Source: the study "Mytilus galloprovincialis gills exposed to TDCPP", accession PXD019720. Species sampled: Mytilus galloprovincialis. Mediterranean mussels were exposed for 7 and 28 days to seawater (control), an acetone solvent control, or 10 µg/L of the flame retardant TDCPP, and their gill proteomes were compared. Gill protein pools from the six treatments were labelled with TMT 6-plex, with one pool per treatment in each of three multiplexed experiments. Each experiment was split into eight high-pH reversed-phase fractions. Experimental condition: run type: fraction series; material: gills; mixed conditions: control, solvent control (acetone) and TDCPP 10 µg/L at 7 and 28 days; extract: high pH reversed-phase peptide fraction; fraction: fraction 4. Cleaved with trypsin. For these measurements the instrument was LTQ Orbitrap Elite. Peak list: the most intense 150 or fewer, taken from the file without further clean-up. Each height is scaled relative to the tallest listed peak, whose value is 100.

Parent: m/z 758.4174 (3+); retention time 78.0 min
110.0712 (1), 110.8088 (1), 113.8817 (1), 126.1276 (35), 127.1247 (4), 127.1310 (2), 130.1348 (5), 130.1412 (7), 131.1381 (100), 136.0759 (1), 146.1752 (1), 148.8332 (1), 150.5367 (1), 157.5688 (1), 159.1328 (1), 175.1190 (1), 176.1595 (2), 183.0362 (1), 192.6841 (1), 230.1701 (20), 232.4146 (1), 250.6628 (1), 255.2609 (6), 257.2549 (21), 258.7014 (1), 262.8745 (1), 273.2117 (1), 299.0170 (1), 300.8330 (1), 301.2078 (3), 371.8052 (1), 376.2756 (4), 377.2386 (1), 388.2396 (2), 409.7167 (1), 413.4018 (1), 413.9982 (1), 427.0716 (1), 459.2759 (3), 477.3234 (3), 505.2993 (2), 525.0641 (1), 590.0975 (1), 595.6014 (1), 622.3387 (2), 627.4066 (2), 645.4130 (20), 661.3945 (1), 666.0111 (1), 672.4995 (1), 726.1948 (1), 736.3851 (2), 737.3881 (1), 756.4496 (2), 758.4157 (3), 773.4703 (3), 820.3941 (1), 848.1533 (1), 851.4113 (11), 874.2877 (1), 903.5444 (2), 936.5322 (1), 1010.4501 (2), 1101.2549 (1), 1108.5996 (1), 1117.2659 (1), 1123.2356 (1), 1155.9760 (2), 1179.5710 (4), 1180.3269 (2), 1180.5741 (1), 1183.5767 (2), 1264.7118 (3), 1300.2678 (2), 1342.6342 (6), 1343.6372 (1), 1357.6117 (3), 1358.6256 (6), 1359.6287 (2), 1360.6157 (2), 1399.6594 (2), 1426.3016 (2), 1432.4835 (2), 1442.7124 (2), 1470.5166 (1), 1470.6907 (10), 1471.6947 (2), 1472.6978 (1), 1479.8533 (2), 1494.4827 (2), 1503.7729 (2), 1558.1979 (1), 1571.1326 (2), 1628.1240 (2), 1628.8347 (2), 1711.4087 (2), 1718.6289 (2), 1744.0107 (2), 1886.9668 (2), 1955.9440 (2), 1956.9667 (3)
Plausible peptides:
#1 [TMT6plex]-ASAYNDK[TMT6plex]EYQPATK[TMT6plex], 0.99
PTMs: a TMT 6/10/11-plex tag on the N-terminus, a TMT 6/10/11-plex tag on K7 and a TMT 6/10/11-plex tag on K14; Chemical formula: C93[13C]12H164N21[15N]3O31; Theoretical neutral mass: 2272.2308 Da; Intensity explained: 61%; Backbone bonds with an ion: 11 of 13; Protein match: Putative C1q domain containing protein MgC1q63 (MgC1q63, F0V4A0); Protein positions: 139-152; Taxon: Mytilus galloprovincialis; Stretches of unproven order: K7-E8, P11-A12
Marked peaks:
126.1276 → reporter
127.1247 → reporter
127.1310 → reporter
130.1348 → reporter
130.1412 → reporter
131.1381 → reporter
136.0759 → immonium Y
230.1701 → cleaved tag
273.2117 → a1
301.2078 → b1
376.2756 → y1
388.2396 → b2
459.2759 → b3
477.3234 → y2
622.3387 → b4
627.4066 → y4-H2O
645.4130 → y4
736.3851 → b5
737.3881 → b5 13C
756.4496 → y5-NH3
758.4157 → precursor+++
773.4703 → y5
851.4113 → b6
936.5322 → y6
1628.8347 → b10